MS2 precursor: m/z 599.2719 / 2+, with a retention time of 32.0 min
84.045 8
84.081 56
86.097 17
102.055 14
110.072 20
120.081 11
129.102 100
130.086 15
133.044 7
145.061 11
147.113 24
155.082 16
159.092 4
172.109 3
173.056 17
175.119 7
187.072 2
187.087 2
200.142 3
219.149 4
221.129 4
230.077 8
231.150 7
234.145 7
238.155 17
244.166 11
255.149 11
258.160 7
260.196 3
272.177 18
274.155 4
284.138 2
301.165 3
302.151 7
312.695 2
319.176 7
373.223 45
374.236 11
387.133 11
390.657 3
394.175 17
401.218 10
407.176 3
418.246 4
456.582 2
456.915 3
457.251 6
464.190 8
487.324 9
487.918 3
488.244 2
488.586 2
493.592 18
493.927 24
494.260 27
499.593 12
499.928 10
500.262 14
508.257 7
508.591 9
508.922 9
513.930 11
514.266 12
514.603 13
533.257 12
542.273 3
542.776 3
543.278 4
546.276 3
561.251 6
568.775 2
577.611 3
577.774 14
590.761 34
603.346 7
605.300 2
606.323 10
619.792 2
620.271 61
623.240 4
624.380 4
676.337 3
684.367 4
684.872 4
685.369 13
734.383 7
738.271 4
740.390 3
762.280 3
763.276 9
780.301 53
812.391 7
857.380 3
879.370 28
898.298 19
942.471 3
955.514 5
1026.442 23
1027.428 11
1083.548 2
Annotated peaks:
ion	m/z
y1	147.113
y2	234.145
y3	394.175
y5	620.271
y6	780.301
y6(2+)	390.657
y7	879.370
y8	1026.442
b1	172.109
b2	319.176
b3	418.246
y1-H2O	129.102
y1-NH3	130.086
y6-NH3	763.276
b2-H2O	301.165
b2-NH3	302.151
b3-NH3	401.218
b4-NH3	561.251
prec-NH3(2+)	590.761
int C[Carbamidomethyl]PE	387.133
int FVC[Carbamidomethyl]	407.176
Imm-E-H2O	84.045
Imm-K-NH3	84.081
Imm-E	102.055
Imm-F	120.081
Imm-C(cam)	133.044
Proposed sequence: [Carbamyl]-KFVC[Carbamidomethyl]PEC[Carbamidomethyl]SK (very strong)
Modified residues: carbamylation on the N-terminus, carbamidomethylation on C4 and carbamidomethylation on C7
Calculated mass: 1196.5318 Da
Precursor error: -2.1 ppm
Backbone bonds with an ion: 7 of 8
Source protein: Transcription factor Sp3 (SP3, Q02447)
Position in protein: 680-688
Order not shown by the fragments: P5-E6

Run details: Organism: Homo sapiens. Experimental condition: strain: U2OS; treatment: untreated; time: 0 h; extract: His10-SUMO-2 conjugate purification (denaturing). Protein cleavage by trypsin. Frag. method: HCD.